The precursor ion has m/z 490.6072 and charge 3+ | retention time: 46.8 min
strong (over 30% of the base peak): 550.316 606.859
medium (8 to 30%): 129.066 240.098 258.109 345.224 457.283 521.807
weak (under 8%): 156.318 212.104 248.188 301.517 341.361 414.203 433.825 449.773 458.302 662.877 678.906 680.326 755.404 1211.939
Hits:
1. EQLGEARDLLLGR: 99%
Monoisotopic mass: 1468.7998 Da
Error: -0.0 ppm
From protein: Serine/threonine-protein kinase 11-interacting protein (STK11IP, Q8N1F8)
Residues: 657-669
Organism: Homo sapiens
Measured neutral mass: 1468.800 Da
Explained peaks: 345.224: y3 +LGR; 457.283: y8(2+); 521.807: y9(2+) +E; 550.316: y10(2+) +G; 606.859: y11(2+) +L; 258.109: b2 +EQ; 240.098: b2-H2O

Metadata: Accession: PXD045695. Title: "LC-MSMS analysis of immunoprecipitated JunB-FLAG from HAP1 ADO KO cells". The sample comes from Homo sapiens. The sample: strain: HAP1; material: cells; genotype: ADO knockout, transfected with JUNB-FLAG plasmid; health: chronic myelogenous leukemia derived cell line; treatment: non-targeting control siRNA; dose: 25 nM siRNA; medium: IMDM; extract: JUNB-FLAG immunoprecipitation (Flag-Trap), Arg-C digest. Mass spectrometer: Orbitrap Eclipse. Fragmentation method: HCD.